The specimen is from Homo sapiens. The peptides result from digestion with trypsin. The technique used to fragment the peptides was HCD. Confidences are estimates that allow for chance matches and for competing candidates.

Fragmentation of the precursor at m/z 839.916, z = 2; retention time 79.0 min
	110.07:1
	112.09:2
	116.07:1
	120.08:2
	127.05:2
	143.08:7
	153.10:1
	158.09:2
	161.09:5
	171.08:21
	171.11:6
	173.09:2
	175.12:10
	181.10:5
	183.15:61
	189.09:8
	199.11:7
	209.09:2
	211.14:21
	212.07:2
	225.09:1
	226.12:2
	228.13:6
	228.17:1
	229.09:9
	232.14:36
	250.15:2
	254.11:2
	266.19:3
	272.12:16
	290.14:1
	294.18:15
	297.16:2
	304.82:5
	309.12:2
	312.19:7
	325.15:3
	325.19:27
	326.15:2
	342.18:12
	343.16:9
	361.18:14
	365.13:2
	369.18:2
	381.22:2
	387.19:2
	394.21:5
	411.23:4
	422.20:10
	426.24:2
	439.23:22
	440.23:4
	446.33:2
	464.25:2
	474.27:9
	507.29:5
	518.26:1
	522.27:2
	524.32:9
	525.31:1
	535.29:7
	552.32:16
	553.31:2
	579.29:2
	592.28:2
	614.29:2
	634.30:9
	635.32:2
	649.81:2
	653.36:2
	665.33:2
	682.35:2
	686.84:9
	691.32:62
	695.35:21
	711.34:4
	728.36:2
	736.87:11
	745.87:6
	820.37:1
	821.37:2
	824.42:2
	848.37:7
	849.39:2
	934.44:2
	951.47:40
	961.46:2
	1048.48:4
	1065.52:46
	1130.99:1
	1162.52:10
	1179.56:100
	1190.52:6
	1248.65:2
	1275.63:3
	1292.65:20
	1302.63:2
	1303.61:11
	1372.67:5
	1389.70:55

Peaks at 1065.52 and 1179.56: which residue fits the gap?
Peak-to-peak difference 114.04; matches asparagine (N), residue mass 114.04.

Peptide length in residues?
Number of residues: 15.

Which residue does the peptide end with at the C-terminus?
R, arginine.

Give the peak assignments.
175.12 -> y1; 232.14 -> y2; 361.18 -> y3; 474.27 -> y4; 634.30 -> y5; 691.32 -> y6; 951.47 -> y8; 1065.52 -> y9; 1179.56 -> y10; 1292.65 -> y11; 1389.70 -> y12; 695.35 -> y12(2+); 745.87 -> y13(2+); 189.09 -> b2; 290.14 -> b3; 728.36 -> b7; 158.09 -> y1-NH3; 820.37 -> y7-H2O; 821.37 -> y7-NH3; 934.44 -> y8-NH3; 1048.48 -> y9-NH3; 1372.67 -> y12-NH3; 686.84 -> y12-NH3(2+); 736.87 -> y13-H2O(2+); 171.08 -> b2-H2O; 272.12 -> b3-H2O; 369.18 -> b4-H2O; 711.34 -> b7-NH3; 824.42 -> b8-NH3; 161.09 -> a2; 171.11 -> int TP-CO; 181.10 -> int TP-H2O; 183.15 -> int PI-CO; 199.11 -> int TP; 211.14 -> int PI; 228.13 -> int IN; 229.09 -> int NN; 294.18 -> int TPI-H2O; 312.19 -> int TPI; 325.19 -> int PIN; 342.18 -> int INN; 365.13 -> int FGC(cam); 426.24 -> int TPIN; 439.23 -> int PINN; 552.32 -> int PINNI; 112.09 -> imm R-NH3; 120.08 -> imm F

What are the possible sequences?
TSTPINNIFGC(cam)IEGR (confidence 0.99)

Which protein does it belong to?
Transferrin receptor protein 2 (TFR2, Q9UP52), residues 406 to 420.